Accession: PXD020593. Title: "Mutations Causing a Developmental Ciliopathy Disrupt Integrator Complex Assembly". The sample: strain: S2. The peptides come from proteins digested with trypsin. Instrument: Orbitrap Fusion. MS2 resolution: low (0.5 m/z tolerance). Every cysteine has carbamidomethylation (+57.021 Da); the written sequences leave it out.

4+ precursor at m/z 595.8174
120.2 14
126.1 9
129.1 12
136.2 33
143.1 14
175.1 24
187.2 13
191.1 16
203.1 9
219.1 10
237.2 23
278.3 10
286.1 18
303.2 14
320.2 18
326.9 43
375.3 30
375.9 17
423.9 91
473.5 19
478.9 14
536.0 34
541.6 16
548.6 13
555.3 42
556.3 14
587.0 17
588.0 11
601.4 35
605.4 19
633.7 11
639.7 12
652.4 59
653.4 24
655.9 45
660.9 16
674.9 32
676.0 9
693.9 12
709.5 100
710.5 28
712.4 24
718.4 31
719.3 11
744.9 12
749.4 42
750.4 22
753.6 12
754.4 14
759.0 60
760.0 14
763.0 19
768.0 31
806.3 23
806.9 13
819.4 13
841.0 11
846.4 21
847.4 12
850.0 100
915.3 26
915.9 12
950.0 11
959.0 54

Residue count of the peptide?
Residues: 21.

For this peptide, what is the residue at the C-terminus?
R, arginine.

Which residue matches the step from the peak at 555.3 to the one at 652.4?
Here the gap is 97.1, a match for proline (P) with its residue mass of 97.1.

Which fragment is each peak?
{"175.1": "y1", "555.3": "y5", "278.3": "y5²⁺", "652.4": "y6", "326.9": "y6²⁺", "749.4": "y7", "375.3": "y7²⁺", "846.4": "y8", "423.9": "y8²⁺", "655.9": "y12²⁺", "850.0": "y15²⁺", "320.2": "b2", "819.4": "b7", "478.9": "b8²⁺", "536.0": "b9²⁺", "601.4": "b10²⁺", "674.9": "b11²⁺", "718.4": "b12²⁺", "768.0": "b13²⁺", "303.2": "b2-NH3", "709.5": "b12-H2O²⁺", "759.0": "b13-H2O²⁺", "473.5": "y9²⁺ or b12-H2O³⁺", "120.2": "F immonium", "136.2": "Y immonium", "556.3": "y5 isotope", "653.4": "y6 isotope", "750.4": "y7 isotope", "847.4": "y8 isotope"}

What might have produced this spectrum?
YRPPPAHHNMFSVPPPPILGR
Conf.: 99%

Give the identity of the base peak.
m/z 850.0 represents y15²⁺, namely the last 15 residues (HHNMFSVPPPPILGR), charge 2+.

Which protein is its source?
U1 small nuclear ribonucleoprotein 70 kDa (snRNP-U1-70K, P17133, Drosophila melanogaster), residues 404 to 424.

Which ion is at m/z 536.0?
m/z 536.0 represents b9²⁺, namely the first 9 residues (YRPPPAHHN), charge 2+.

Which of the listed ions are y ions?
y1, y5, y6, y7, y8, y12 and y15.